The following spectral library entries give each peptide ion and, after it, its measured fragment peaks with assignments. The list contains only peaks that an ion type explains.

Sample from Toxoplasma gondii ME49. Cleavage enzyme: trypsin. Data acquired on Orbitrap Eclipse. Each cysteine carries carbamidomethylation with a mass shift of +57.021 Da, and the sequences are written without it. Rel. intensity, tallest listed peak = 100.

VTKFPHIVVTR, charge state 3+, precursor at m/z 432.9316
110.071:17 "imm H"
120.080:39 "imm F"
173.128:21 "a2"
175.118:28 "y1"
201.123:10 "b2"
207.124:5 "internal-PH-CO"
217.133:8 "internal-FP-CO"
223.156:5 "internal-HI-CO"
230.150:21 "internal-TK"
235.119:30 "internal-PH"
245.127:7 "internal-FP"
251.150:9 "internal-HI"
259.140:6 "y2-NH3"
276.171:6 "y2"
359.207:8 "internal-TKF-H2O"
362.727:59 "y6++"
375.235:18 "y3"
377.219:11 "internal-TKF"
382.189:6 "internal-FPH"
411.253:49 "y7++"
474.304:64 "y4"
475.785:8 "y8-H2O++"
484.789:14 "y8++"
510.283:6 "internal-KFPH"
548.832:6 "y9++"
587.390:62 "y5"
599.359:12 "y10++"
710.401:6 "b6"
724.445:26 "y6"
821.500:100 "y7"
968.569:27 "y8"
Probability: 99%

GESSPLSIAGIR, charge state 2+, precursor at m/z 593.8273
86.096:11 "imm L/I"
102.055:3 "imm E"
147.076:2 "internal-SS-CO"
157.060:5 "internal-SS-H2O"
159.076:14 "a2"
173.128:3 "internal-LS-CO"
175.072:2 "internal-SS"
175.119:10 "y1"
183.149:10 "internal-PL-CO"
187.071:22 "b2"
201.123:7 "internal-LS"
211.144:7 "internal-PL"
242.150:2 "internal-IAG"
256.093:9 "b3-H2O"
274.103:6 "b3"
288.203:2 "y2"
298.176:4 "internal-SPL"
343.125:8 "b4-H2O"
345.225:6 "y3"
404.757:5 "y8-H2O++"
413.761:27 "y8++"
416.263:12 "y4"
448.274:2 "y9-H2O++"
529.346:12 "y5"
584.825:3 "p-H2O++"
616.378:42 "y6"
729.462:18 "y7"
826.515:100 "y8"
913.546:17 "y9"
1000.577:30 "y10"
Probability: 99%